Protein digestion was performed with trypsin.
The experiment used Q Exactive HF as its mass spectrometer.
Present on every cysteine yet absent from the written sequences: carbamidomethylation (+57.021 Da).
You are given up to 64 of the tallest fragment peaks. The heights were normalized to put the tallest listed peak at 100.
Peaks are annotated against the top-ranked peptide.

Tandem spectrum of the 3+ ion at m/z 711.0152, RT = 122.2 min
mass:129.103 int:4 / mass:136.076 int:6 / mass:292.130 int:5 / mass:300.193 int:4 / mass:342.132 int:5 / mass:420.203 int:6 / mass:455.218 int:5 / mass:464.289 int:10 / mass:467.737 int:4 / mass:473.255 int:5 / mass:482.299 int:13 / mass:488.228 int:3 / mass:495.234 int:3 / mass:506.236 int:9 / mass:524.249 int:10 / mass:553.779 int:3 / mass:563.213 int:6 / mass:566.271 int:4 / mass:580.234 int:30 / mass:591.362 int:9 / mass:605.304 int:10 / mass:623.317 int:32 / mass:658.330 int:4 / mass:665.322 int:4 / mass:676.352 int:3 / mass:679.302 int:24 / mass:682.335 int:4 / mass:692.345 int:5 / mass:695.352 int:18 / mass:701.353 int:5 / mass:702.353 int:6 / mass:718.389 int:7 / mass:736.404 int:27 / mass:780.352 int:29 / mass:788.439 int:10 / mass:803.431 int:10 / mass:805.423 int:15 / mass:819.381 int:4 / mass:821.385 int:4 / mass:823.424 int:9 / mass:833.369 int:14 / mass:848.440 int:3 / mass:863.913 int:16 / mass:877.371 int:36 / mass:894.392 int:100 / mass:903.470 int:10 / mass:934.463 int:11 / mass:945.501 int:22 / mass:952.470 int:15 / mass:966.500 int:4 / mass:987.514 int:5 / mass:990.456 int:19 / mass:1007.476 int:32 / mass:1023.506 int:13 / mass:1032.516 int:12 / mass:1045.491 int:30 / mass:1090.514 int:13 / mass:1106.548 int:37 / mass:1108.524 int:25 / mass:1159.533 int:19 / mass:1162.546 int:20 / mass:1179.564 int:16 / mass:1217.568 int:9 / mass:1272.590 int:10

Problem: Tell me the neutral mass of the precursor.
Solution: (m/z − 1.00728) × 3 = 2130.024 Da.

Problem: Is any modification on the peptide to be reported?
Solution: No.

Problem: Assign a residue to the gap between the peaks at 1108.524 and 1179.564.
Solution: The distance between the peaks is 71.040, which fits the residue mass of alanine (A), 71.037.

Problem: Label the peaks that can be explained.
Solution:
300.193	TVV internal
420.203	y_4
467.737	b_9-H2O(2+)
495.234	y_9-H2O(2+)
506.236	b_5-H2O
524.249	b_5
553.779	b_11-H2O(2+)
563.213	y_5-NH3
580.234	y_5
605.304	b_6-H2O
623.317	b_6
676.352	b_13(2+)
679.302	y_6
718.389	b_7-H2O
736.404	b_7
780.352	y_7
805.423	b_8-H2O
823.424	b_8
877.371	y_8-NH3
894.392	y_8
934.463	b_9-H2O
952.470	b_9
990.456	y_9-NH3
1007.476	y_9
1023.506	b_10
1090.514	y_10-H2O
1106.548	b_11-H2O
1108.524	y_10
1162.546	y_11-NH3
1179.564	y_11

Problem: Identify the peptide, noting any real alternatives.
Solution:
1. EHGTVVISEATLNTVCGGMR [firm, 99%]

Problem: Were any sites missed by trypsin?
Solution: Count: 0.